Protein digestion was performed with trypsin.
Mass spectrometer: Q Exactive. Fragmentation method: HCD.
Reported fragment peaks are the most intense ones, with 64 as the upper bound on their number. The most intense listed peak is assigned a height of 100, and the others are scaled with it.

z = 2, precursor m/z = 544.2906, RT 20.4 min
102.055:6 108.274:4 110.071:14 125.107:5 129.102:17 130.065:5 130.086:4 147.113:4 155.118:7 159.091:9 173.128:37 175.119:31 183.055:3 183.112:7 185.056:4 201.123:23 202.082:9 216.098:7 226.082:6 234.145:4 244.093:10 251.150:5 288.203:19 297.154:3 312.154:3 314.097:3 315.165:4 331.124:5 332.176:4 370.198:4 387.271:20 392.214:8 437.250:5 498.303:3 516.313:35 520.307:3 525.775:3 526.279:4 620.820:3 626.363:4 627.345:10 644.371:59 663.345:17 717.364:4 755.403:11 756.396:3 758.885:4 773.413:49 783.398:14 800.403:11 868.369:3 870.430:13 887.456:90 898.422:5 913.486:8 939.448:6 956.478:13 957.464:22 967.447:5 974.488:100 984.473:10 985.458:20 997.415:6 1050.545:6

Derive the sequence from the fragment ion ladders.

The precursor has m/z 544.2906 and charge 2+, which gives a neutral mass of 1086.567 Da.

The y series is read from the C-terminus and starts from water plus a proton (19.018):
y1 175.119: +156.101 = R
y2 288.203: +113.084 = L/I
y3 387.271: +99.068 = V
y4 516.313: +129.042 = E
y5 644.371: +128.058 = Q
y6 773.413: +129.042 = E
y7 887.456: +114.043 = N
y8 974.488: +87.032 = S
From the last y ion to the whole peptide (MH+): 113.09 = L/I

Here is the b series, read from the N-terminus and starting from a proton (1.007):
b2 201.123: +200.116 = possibly L/I + S, or T + V
b3 315.165: +114.042 = N

So the match is LSNEQEVLR, and its mass works out to 1086.567 Da. Note that the steps do not separate L from I.

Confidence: 0.99
Peak annotations: 175.119: y1, 288.203: y2, 387.271: y3, 516.313: y4, 644.371: y5, 773.413: y6, 887.456: y7, 974.488: y8, 201.123: b2, 315.165: b3, 498.303: y4-H2O, 626.363: y5-H2O, 627.345: y5-NH3, 755.403: y6-H2O, 870.430: y7-NH3, 956.478: y8-H2O, 957.464: y8-NH3, 183.112: b2-H2O, 297.154: b3-H2O, 173.128: a2, 202.082: internal SN, 216.098: internal NE-CO, 226.082: internal NE-H2O, 244.093: internal NE, 331.124: internal SNE, 102.055: immonium E